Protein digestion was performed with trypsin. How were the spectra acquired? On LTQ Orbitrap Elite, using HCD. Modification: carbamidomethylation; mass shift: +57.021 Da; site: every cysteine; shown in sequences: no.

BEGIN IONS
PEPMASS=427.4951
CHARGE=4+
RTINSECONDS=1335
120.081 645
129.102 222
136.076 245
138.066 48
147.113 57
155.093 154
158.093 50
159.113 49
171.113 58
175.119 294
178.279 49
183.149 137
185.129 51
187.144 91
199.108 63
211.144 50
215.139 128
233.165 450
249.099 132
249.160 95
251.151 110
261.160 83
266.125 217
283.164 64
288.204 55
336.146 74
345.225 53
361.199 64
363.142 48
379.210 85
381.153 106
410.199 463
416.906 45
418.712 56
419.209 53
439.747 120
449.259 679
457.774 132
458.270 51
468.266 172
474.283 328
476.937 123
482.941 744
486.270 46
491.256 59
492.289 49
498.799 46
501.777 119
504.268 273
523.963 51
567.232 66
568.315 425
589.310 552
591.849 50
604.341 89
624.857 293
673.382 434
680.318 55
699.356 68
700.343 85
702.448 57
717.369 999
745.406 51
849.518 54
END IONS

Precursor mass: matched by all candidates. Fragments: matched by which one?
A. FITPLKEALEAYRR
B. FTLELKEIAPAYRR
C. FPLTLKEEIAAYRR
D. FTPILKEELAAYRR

Answer: A
Matched fragment ions of the b and y series: 12 for A, 6 for B, 8 for C and 8 for D.

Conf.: very high, 99%
Interpreted peaks: imm(F) (120.081), imm(Y) (136.076), y1-NH3 (158.093), int. TP-CO (171.113), y1 (175.119), int. PL-CO (183.149), int. AL (185.129), int. IT-CO (187.144), int. TP (199.108), int. PL (211.144), int. IT (215.139), a2 (233.165), b2 (261.160), y4²⁺ (283.164), y9³⁺ (379.210), y10³⁺ (416.906), y7²⁺ (439.747), y11³⁺ (449.259), y12³⁺ (482.941), y8²⁺ (504.268), y9²⁺ (568.315), y10²⁺ (624.857), y11²⁺ (673.382)